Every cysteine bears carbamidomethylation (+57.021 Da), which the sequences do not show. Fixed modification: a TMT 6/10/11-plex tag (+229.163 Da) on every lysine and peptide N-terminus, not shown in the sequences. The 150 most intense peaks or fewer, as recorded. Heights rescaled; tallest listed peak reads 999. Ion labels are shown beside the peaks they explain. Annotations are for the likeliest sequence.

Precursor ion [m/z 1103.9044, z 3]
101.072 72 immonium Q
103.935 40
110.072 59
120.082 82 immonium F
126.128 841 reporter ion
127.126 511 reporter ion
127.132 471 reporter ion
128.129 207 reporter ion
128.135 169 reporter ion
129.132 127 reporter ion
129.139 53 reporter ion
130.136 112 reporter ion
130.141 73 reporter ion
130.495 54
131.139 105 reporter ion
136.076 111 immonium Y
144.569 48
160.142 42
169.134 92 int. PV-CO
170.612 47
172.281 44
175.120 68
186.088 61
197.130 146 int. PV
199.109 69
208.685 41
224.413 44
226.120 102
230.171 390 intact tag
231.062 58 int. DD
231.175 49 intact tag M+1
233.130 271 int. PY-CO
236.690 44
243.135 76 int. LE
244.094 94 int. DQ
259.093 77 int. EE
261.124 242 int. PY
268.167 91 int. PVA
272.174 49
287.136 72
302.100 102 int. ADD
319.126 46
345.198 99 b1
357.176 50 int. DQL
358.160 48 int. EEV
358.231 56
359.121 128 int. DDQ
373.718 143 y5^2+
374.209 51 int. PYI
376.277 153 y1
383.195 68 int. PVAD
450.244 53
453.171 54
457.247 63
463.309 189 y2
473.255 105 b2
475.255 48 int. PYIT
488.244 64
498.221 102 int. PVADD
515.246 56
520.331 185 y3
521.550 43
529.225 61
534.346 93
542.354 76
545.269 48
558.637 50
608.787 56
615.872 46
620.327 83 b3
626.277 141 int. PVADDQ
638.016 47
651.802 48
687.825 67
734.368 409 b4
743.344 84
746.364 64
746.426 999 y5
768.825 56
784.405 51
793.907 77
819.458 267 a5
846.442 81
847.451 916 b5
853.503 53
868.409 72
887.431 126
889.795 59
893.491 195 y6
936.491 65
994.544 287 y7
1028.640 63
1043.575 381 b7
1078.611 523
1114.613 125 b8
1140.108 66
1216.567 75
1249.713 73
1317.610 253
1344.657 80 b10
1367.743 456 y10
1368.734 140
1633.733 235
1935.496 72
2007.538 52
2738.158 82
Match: DQFNLPVADDQLEEVPYITFPEGSK, about even; else DQFNIPVADDQLEEVPYITFPEGSK, about even
Mass alone cannot separate the I and L versions.
Precursor neutral mass: 3308.691 Da

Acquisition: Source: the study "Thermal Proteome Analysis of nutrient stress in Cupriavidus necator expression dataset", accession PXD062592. Source organism: Cupriavidus necator H16. Sample details: strain: H16; material: cells. Digest: trypsin. Instrument: Q Exactive. Note that fragments of known charge are reported as if singly charged.